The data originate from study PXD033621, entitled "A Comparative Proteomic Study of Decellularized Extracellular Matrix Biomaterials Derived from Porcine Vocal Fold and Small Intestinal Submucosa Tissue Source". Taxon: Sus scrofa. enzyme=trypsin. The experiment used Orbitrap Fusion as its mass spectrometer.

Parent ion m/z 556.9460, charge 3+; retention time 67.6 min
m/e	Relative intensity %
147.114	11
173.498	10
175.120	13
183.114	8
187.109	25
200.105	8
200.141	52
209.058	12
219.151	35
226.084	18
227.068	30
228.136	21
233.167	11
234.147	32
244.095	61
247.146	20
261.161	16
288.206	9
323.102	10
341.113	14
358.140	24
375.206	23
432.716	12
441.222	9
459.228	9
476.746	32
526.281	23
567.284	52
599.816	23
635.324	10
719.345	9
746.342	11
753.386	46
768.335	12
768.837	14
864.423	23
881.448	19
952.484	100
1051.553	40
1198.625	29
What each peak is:
* 147.114 = y1+
* 234.147 = y2+
* 567.284 = y5+
* 753.386 = y6+
* 881.448 = y7+
* 952.484 = y8+
* 476.746 = y8++
* 1051.553 = y9+
* 526.281 = y9++
* 1198.625 = y10+
* 599.816 = y10++
* 244.095 = b2+
* 358.140 = b3+
* 864.423 = y7-NH3+
* 432.716 = y7-NH3++
* 226.084 = b2-H2O+
* 227.068 = b2-NH3+
* 341.113 = b3-NH3+
* 200.105 = AQ internal
* 200.141 = NI-CO internal
* 219.151 = FV-CO internal
* 228.136 = NI internal
* 233.167 = IF-CO internal
* 247.146 = FV internal
* 261.161 = IF internal
* 375.206 = NIF internal
Interpretation: DQNIFVAQK(+58.01)GFESK, probability 0.75; none of these, probability 0.25
Observed mass: 1667.816 Da